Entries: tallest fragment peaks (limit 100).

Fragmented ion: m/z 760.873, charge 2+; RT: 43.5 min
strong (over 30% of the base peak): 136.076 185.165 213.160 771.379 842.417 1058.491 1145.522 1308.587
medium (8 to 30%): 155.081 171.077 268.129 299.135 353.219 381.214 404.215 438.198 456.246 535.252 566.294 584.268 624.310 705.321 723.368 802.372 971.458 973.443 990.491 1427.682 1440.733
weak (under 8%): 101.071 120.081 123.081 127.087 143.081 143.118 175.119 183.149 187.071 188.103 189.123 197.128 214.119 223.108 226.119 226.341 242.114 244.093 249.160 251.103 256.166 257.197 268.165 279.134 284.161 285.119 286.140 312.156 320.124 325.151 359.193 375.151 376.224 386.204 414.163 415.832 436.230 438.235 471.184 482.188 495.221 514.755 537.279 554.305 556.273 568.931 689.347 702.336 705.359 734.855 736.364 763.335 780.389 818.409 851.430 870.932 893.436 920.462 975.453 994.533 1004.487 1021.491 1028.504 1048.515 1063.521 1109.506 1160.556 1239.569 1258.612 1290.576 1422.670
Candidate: VLYSSEAFSTNFR
P(correct): 0.99
Formula: C69H101N17O22
Calculated mass: 1519.7307 Da
Matched intensity: 51%
Backbone bonds with an ion: 10 of 12
Observed mass: 1519.731 Da
Residues the ladder does not order: V1-L2, N11-F12
Fragment assignments: 120.08 imm. F, 136.08 imm. Y, 175.12 y(1), 185.17 a(2), 213.16 b(2), 223.11 int(YS-CO), 251.10 int(YS), 375.15 int(SSEA), 376.22 b(3), 436.23 y(3), 537.28 y(4), 624.31 y(5), 702.34 y(12)-H2O^2, 771.38 y(6), 842.42 y(7), 971.46 y(8), 1058.49 y(9), 1145.52 y(10), 1290.58 y(11)-H2O, 1308.59 y(11)

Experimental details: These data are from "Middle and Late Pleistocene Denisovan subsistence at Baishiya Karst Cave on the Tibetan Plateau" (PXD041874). Conditions of this sample: material: bone; setting: modern reference specimen. The digesting enzyme was trypsin. These spectra were measured on Orbitrap Exploris 480.